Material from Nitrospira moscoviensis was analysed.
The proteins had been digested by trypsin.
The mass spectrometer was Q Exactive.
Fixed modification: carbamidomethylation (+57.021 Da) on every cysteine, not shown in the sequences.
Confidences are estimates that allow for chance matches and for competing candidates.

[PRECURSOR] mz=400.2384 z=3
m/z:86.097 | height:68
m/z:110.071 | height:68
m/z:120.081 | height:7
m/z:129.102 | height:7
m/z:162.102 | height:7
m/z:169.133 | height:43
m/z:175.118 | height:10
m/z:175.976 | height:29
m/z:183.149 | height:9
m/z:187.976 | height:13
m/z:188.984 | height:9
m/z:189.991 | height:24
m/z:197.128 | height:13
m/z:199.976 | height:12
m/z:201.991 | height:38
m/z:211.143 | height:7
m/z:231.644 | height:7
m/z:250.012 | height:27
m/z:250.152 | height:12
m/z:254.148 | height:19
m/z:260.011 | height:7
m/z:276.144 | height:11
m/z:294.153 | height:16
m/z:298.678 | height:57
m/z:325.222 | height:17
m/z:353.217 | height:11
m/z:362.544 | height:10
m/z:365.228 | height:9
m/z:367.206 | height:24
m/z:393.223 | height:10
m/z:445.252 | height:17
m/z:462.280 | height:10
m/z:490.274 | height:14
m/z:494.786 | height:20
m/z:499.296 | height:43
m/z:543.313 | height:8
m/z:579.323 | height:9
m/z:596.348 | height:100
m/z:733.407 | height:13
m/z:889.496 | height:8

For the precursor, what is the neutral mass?
From (m/z − 1.00728) × 3 we get 1197.693 Da.

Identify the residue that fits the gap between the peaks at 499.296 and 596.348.
The observed gap, 97.052, agrees with the residue mass of proline (P), 97.053.

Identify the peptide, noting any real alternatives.
LPVGVHPPLNR, secure

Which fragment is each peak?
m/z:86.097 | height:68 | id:imm L/I
m/z:110.071 | height:68 | id:imm H
m/z:120.081 | height:7 | id:unassigned
m/z:129.102 | height:7 | id:unassigned
m/z:162.102 | height:7 | id:unassigned
m/z:169.133 | height:43 | id:PV-CO internal
m/z:175.118 | height:10 | id:y1
m/z:175.976 | height:29 | id:unassigned
m/z:183.149 | height:9 | id:a2
m/z:187.976 | height:13 | id:unassigned
m/z:188.984 | height:9 | id:unassigned
m/z:189.991 | height:24 | id:unassigned
m/z:197.128 | height:13 | id:PV internal
m/z:199.976 | height:12 | id:unassigned
m/z:201.991 | height:38 | id:unassigned
m/z:211.143 | height:7 | id:b2
m/z:231.644 | height:7 | id:unassigned
m/z:250.012 | height:27 | id:unassigned
m/z:250.152 | height:12 | id:y4^2+
m/z:254.148 | height:19 | id:PVG internal
m/z:260.011 | height:7 | id:unassigned
m/z:276.144 | height:11 | id:unassigned
m/z:294.153 | height:16 | id:GVH internal
m/z:298.678 | height:57 | id:y5^2+
m/z:325.222 | height:17 | id:unassigned
m/z:353.217 | height:11 | id:PVGV internal
m/z:362.544 | height:10 | id:y10^3+
m/z:365.228 | height:9 | id:unassigned
m/z:367.206 | height:24 | id:y6^2+
m/z:393.223 | height:10 | id:VGVH internal
m/z:445.252 | height:17 | id:y8^2+
m/z:462.280 | height:10 | id:unassigned
m/z:490.274 | height:14 | id:PVGVH internal
m/z:494.786 | height:20 | id:y9^2+
m/z:499.296 | height:43 | id:y4
m/z:543.313 | height:8 | id:y10^2+
m/z:579.323 | height:9 | id:y5-NH3
m/z:596.348 | height:100 | id:y5
m/z:733.407 | height:13 | id:y6
m/z:889.496 | height:8 | id:y8